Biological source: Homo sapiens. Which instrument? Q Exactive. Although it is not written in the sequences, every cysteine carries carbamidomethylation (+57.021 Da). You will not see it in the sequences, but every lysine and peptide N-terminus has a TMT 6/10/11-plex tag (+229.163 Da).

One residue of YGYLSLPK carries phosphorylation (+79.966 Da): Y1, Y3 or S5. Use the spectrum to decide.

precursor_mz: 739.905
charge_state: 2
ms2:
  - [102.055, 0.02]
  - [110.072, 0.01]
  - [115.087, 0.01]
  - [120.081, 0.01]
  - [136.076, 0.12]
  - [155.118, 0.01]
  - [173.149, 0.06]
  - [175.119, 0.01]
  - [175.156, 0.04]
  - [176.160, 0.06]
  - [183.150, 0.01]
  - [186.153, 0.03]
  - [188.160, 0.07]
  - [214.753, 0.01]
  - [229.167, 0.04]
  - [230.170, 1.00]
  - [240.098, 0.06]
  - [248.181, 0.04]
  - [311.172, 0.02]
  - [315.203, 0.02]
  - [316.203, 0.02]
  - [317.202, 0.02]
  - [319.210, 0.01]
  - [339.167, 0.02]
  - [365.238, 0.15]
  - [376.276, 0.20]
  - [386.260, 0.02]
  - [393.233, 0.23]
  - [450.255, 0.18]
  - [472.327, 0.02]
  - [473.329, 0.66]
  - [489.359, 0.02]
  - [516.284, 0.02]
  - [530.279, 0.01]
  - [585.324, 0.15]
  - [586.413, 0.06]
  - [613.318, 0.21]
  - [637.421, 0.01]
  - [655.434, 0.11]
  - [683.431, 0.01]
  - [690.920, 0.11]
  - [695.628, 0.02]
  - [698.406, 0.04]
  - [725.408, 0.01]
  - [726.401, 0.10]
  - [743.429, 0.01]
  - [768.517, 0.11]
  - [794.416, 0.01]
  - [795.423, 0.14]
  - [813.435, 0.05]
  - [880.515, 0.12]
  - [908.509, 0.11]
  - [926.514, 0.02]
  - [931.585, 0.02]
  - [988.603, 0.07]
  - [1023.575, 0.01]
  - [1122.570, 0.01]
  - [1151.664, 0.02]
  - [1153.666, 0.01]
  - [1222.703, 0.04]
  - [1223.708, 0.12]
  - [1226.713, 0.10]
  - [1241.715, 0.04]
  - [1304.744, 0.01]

With the modification at S5, the peptide reads YGYLS[Phospho]LPK. On the basis of b3 at 613.318 and b4 at 726.401, the site that fits is S5, not Y3. Supporting ion data: b1 at 393.233, b2 at 450.255 and b3 at 613.318. Fit: S5, not Y1.

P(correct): 0.99
Peak assignments:
mz,ion
230.170,tag ion
473.329,y2
393.233,b1
613.318,b3
376.276,y1
450.255,b2
585.324,a3
365.238,a1
795.423,b5-98
136.076,Imm-Y
908.509,b6-98
655.434,y4-98
768.517,y5-98
690.920,prec-98^2
726.401,b4
988.603,y7-98
586.413,y3
698.406,a4
931.585,y6-98